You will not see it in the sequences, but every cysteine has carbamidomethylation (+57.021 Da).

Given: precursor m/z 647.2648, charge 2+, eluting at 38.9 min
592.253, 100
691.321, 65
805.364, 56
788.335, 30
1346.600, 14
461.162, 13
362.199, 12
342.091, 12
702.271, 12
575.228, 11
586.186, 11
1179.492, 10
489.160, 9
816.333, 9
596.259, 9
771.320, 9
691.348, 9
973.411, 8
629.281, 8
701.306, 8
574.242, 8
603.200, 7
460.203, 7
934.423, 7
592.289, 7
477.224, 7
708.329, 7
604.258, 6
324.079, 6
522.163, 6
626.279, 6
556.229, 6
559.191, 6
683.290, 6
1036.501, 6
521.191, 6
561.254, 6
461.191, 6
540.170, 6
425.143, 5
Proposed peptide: [Gln->pyro-Glu]-QDDFNVDDNTK
Match confidence: 99%
Calculated mass: 1292.5157 Da; Precursor error: -0.5 ppm; Backbone bonds with an ion: 6 of 10; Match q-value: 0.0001; Protein: Thyroxine-binding globulin (LOC116065880, A0A8C9YIC8); Neutral mass: 1292.515 Da
Identified fragments:
b(3)-H2O	324.08
b(3)	342.09
y(3)	362.20
y(4)-NH3	460.20
a(4)	461.16
y(4)	477.22
b(4)	489.16
y(5)-H2O	574.24
y(5)-NH3	575.23
y(5)	592.25
b(5)	603.20
y(6)	691.32
b(6)	702.27
y(7)-NH3	788.34
y(7)	805.36
y(8)-H2O	934.42

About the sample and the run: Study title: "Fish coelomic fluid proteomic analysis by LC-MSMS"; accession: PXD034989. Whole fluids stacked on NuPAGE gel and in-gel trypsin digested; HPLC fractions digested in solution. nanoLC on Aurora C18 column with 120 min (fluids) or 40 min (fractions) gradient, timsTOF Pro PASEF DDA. Enzyme used for proteolysis: trypsin. MS/MS acquired on timsTOF Pro.